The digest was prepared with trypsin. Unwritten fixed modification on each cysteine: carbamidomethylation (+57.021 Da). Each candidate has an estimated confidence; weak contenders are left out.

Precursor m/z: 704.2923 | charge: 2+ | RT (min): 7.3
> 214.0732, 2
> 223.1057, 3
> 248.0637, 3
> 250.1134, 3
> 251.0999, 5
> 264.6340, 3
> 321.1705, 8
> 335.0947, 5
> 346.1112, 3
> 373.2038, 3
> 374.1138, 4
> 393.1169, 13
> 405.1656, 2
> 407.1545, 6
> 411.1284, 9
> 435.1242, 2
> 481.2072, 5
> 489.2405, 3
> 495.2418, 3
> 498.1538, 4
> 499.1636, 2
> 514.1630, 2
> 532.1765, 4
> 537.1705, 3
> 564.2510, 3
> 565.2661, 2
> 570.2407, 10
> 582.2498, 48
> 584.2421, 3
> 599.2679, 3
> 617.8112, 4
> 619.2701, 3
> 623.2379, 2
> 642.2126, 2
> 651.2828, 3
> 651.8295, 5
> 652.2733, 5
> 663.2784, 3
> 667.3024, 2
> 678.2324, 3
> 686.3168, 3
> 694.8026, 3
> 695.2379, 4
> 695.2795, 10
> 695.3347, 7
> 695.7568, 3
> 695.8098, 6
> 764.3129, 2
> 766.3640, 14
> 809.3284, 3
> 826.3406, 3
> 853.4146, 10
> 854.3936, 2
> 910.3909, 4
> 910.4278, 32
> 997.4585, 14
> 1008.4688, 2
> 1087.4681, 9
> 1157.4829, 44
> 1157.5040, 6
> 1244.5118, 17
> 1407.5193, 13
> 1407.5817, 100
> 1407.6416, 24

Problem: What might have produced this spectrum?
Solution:
- YSCSGSAITCSSK (0.99)

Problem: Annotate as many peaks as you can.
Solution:
ion	m/z
y_3	321.1705
y_4	481.2072
y_5	582.2498
y_6	695.3347
y_7	766.3640
y_8	853.4146
y_9	910.4278
y_10	997.4585
y_11	1157.4829
y_12	1244.5118
b_2	251.0999
b_3	411.1284
b_4	498.1538
b_6	642.2126
b_8	826.3406
y_5-18	564.2510
y_11-18^2	570.2407
b_3-18	393.1169
b_5-18	537.1705
b_7-18	695.2379
a_2	223.1057
parent-18^2	695.2795
parent	1407.5817
internal SAIT	373.2038

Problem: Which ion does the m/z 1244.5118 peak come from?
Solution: The peak at m/z 1244.5118 is assigned to y_12, which represents the last 12 residues (SCSGSAITCSSK), charge 1+.

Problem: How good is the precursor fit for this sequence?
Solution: Against the calculated m/z of 704.2976, the error is -7.5 ppm.

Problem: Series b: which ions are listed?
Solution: b2, b3, b4, b6 and b8.

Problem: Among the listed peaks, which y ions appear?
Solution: y3, y4, y5, y6, y7, y8, y9, y10, y11 and y12.